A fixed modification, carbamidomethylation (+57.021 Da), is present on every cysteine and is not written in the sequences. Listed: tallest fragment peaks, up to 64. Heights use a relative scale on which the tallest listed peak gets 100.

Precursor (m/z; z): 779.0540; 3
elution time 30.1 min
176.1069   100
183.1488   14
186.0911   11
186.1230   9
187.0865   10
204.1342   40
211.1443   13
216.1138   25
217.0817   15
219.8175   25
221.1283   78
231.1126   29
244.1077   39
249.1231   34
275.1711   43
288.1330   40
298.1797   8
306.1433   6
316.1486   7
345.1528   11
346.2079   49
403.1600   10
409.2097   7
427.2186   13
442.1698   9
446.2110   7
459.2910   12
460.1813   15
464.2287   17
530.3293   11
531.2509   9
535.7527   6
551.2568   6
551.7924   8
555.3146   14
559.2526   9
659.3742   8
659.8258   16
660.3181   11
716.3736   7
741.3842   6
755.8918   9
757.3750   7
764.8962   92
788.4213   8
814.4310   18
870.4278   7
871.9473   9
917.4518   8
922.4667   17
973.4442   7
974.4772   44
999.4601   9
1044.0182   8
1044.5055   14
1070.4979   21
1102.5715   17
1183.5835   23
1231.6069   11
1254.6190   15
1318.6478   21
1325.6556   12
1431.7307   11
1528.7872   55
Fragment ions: {"y2+ +GK": 204.1342, "y3+ +A": 275.1711, "y4+ +A": 346.2079, "y5+ +I": 459.2910, "y6+ +A": 530.3293, "y7+ +E": 659.3742, "y8+ +E": 788.4213, "y9+ +E": 917.4518, "y10+ +G": 974.4772, "y11+ +K": 1102.5715, "y11++": 551.7924, "y12+ +E": 1231.6069, "y13+ +S": 1318.6478, "y13++": 659.8258, "y14+ +L": 1431.7307, "y14++": 716.3736, "y15+ +P": 1528.7872, "y15++": 764.8962, "y16++ +V": 814.4310, "y17++ +D": 871.9473, "y18++ +T": 922.4667, "y20++ +GW": 1044.0182, "b2+ +FT": 249.1231, "b3+ +G": 306.1433, "y2-H2O+": 186.1230, "y15-H2O++": 755.8918, "b2-H2O+": 231.1126, "b3-H2O+": 288.1330, "a2+": 221.1283, "internal-PL-CO": 183.1488, "internal-PL": 211.1443, "internal-GW-CO": 216.1138, "internal-TD": 217.0817, "internal-GW": 244.1077, "internal-TDV": 316.1486, "internal-TGW": 345.1528, "internal-WTD": 403.1600, "internal-PLSE": 427.2186, "internal-GWTD": 460.1813, "internal-PLSEK": 555.3146}
Proposed peptides:
1. FTGWTDVPLSEKGEEEAIAAGK (firm)
Modifications: none
Molecular formula: C104H159N25O36
Theoretical neutral mass: 2334.1380 Da
Precursor mass error: +0.9 ppm
Bond coverage: 19 of 21
Protein: Phosphoglycerate mutase (PF3D7_1120100, Q8IIG6)
Residues: 22-43
Taxon: Plasmodium falciparum
Neutral mass: 2334.140 Da
Residues the ladder does not order: F1-T2, G21-K22

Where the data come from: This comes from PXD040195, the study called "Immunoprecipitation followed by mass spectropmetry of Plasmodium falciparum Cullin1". Biological source: Plasmodium falciparum 3D7. Sample conditions: material: parasite lysate (asexual erythrocytic stages); genotype: PfCullin-1 GFP knock-in; treatment: GFP-Trap immunoprecipitation; time: asynchronous culture; medium: RPMI 1640-albumax with human erythrocytes; extract: GFP-Trap eluate, in-gel tryptic digest. The sample was digested using trypsin. Instrument: Q Exactive HF, HCD.